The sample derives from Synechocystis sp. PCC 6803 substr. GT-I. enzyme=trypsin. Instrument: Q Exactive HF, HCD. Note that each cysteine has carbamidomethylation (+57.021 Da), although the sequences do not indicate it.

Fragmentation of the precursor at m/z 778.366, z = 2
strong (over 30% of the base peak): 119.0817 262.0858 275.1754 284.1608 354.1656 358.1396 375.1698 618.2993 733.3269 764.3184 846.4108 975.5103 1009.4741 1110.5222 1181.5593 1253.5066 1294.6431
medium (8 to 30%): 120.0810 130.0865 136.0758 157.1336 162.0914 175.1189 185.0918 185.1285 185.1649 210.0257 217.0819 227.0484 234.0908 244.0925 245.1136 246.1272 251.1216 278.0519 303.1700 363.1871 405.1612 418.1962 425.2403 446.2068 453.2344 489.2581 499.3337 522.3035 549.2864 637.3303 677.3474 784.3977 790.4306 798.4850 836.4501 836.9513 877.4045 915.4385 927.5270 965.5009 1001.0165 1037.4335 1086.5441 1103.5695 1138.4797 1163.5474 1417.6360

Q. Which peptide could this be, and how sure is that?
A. TCLATYLN[Deamidated]EQWR [secure, 99%]

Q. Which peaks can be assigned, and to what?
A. 262.0858: b2 | 1110.5222: y8 | 733.3269: y5 | 1181.5593: y9 | 618.2993: y4 | 846.4108: y6 | 375.1698: b3 | 1009.4741: y7 | 1294.6431: y10 | 175.1189: y1 | 234.0908: a2 | 446.2068: b4 | 489.2581: y3 | 1163.5474: y9-H2O | 136.0758: immonium Y

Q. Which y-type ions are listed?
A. y1, y3, y4, y5, y6, y7, y8, y9 and y10.

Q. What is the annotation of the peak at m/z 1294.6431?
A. m/z 1294.6431 represents y10, namely the last 10 residues (LATYLNEQWR), charge 1+.

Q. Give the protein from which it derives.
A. Glutamine--fructose-6-phosphate aminotransferase [isomerizing] (glmS, P72720), residues 273 to 284.

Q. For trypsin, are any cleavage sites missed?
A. It has none.